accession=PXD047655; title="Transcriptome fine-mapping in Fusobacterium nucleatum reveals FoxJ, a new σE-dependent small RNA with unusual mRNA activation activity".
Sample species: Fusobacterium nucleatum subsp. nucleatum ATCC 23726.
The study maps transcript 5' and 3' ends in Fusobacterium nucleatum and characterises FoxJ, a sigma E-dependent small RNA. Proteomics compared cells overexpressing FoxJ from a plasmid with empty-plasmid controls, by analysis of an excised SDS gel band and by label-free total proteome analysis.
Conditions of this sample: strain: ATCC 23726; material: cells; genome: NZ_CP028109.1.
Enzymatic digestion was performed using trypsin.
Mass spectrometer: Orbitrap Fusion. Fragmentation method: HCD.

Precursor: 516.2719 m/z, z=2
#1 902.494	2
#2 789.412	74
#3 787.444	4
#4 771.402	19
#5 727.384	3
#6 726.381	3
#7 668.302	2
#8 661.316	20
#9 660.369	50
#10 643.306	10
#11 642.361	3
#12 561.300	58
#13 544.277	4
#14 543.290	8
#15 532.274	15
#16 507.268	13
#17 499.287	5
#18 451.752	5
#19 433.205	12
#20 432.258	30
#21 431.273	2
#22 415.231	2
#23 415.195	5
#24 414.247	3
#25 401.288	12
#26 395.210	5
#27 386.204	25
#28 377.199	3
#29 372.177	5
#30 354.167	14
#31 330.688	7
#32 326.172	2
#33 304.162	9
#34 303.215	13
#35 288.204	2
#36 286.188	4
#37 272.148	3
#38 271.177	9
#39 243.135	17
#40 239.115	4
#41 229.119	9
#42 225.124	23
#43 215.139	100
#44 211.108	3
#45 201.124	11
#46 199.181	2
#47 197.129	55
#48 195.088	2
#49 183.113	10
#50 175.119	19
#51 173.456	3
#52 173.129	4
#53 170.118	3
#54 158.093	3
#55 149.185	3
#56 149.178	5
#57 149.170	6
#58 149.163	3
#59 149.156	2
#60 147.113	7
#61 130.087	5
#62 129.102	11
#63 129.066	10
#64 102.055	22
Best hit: EIEVEERK (prob. 99%)
Calculated monoisotopic mass: 1030.5295 Da | Mass error: -0.2 ppm | Share of listed intensity explained: 69% | Cleavages seen: 7 of 7 | Protein match: arginase (cad, D5RE99) | Protein's organism: Fusobacterium nucleatum | Order taken from the database: none
Matched peaks: {"y1": 147.113, "y2": 303.215, "y3": 432.258, "y4": 561.300, "y5": 660.369, "y5++": 330.688, "y6": 789.412, "y6++": 395.210, "y7": 902.494, "y7++": 451.752, "b2": 243.135, "b3": 372.177, "y1-H2O": 129.102, "y1-NH3": 130.087, "y2-NH3": 286.188, "y3-H2O": 414.247, "y3-NH3": 415.231, "y4-H2O": 543.290, "y4-NH3": 544.277, "y4-H2O++": 272.148, "y5-H2O": 642.361, "y6-H2O": 771.402, "y6-H2O++": 386.204, "b2-H2O": 225.124, "b3-H2O": 354.167, "a1": 102.055, "a2": 215.139, "precursor-H2O++": 507.268, "int. EV-CO": 201.124, "int. EV-H2O": 211.108, "int. EV": 229.119, "int. EER": 415.195}